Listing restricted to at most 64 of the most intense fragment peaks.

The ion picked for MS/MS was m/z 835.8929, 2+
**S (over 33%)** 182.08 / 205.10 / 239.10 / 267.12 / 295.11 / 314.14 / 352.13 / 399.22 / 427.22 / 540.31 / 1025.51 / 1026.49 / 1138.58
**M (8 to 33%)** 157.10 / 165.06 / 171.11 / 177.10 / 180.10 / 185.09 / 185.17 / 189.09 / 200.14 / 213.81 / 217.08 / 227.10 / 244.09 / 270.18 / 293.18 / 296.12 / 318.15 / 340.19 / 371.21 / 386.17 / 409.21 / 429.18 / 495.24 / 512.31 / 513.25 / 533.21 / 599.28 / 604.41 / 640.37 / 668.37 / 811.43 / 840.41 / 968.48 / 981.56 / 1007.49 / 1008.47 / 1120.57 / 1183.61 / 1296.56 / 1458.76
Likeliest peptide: SPELIGAGDQGIM(ox)FGY
Match confidence: high
Modifications: oxidation on M13
Formula: C74H111N17O25S
Calculated monoisotopic mass: 1669.7658 Da
Mass error: +3.3 ppm
Share of listed intensity explained: 68%
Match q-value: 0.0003
Measured neutral mass: 1669.771 Da
Peptide ends: one end was not made by the enzyme
Marked peaks:
b4 427.22
b3 314.14
int(M(ox)F) 295.11
y1 182.08
b5 540.31
y2 239.10
int(M(ox)F-CO) 267.12
int(FG) 205.10
b12 1138.58
int(M(ox)FG) 352.13
a4 399.22
y3 386.17
int(PEL) 340.19
b2 185.09
b7 668.37
int(GIM(ox)) 318.15
b11-NH3 1008.47
int(PE) 227.10
b11-H2O 1007.49
b12-H2O 1120.57
b10 968.48
y4 533.21
b9 840.41
b4-H2O 409.21
a7 640.37
a2 157.10
a5 512.31
int(FG-CO) 177.10
int(DQ) 244.09
int(IG) 171.11

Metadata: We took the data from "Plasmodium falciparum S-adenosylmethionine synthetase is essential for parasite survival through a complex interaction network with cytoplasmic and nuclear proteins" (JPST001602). Conditions of this sample: organism: Plasmodium falciparum; strain: NF54; extract: streptavidin pull-down of biotinylated proteins; method: nanoLC-MS/MS Orbitrap Exploris 480 DDA positive mode. Cleavage enzyme: trypsin. Fragmentation used: HCD.